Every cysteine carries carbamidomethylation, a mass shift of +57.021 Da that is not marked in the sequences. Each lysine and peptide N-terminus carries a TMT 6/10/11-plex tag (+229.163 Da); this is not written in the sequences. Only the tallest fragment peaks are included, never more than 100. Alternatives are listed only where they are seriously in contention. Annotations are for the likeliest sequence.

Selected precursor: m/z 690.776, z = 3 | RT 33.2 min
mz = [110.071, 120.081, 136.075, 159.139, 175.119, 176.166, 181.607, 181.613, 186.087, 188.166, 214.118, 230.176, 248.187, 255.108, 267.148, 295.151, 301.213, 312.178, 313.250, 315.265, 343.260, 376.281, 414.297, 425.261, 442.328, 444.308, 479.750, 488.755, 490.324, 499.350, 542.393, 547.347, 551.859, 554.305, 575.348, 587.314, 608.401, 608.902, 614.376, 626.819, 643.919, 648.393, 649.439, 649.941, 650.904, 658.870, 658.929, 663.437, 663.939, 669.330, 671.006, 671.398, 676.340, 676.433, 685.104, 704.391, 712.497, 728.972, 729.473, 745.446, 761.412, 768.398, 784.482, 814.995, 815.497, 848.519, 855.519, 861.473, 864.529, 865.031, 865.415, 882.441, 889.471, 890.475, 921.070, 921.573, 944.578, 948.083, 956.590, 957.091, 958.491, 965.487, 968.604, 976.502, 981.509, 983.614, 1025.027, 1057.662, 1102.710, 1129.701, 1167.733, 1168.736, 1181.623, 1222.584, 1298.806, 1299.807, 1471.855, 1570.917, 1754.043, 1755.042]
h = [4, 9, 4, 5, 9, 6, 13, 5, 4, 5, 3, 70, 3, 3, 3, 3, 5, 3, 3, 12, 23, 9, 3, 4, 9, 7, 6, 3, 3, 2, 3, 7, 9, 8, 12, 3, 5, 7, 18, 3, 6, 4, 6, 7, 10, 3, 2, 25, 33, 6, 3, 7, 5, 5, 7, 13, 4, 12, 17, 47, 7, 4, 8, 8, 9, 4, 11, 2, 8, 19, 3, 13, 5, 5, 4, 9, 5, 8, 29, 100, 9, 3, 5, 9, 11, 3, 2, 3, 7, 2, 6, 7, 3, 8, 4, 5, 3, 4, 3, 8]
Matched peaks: 745.446 (y5), 663.939 (b9²⁺ isotope), 663.437 (b9²⁺), 343.260 (b1), 614.376 (b4), 729.473 (y10²⁺ isotope), 315.265 (a1), 728.972 (y10²⁺), 855.519 (b7), 551.859 (y6²⁺), 815.497 (y12²⁺ isotope), 376.281 (y1), 442.328 (b2), 864.529 (y13²⁺), 814.995 (y12²⁺), 784.482 (b6), 671.398 (b5), 547.347 (y3), 608.902 (y7²⁺ isotope), 1102.710 (y6), 685.104 (p-NH3³⁺), 643.919 (y8²⁺), 608.401 (y7²⁺), 968.604 (b8), 648.393 (y4), 542.393 (int AIK), 490.324 (y2), 499.350 (b3)
Possible identities:
1. IVGDGIAIKPTGNK: 0.99
PTMs: only the fixed ones
Chemical formula: C85[13C]12H167N20[15N]3O25
Explained intensity: 36%
Source protein: PTS system glucose-specific EIIA component (crr, P69783)
Species: Escherichia coli

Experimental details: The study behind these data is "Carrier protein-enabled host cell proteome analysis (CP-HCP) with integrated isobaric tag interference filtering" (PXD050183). Sample origin: Escherichia coli. Proteins were proteolysed with trypsin. Mass spectrometer Orbitrap Fusion, fragmentation HCD.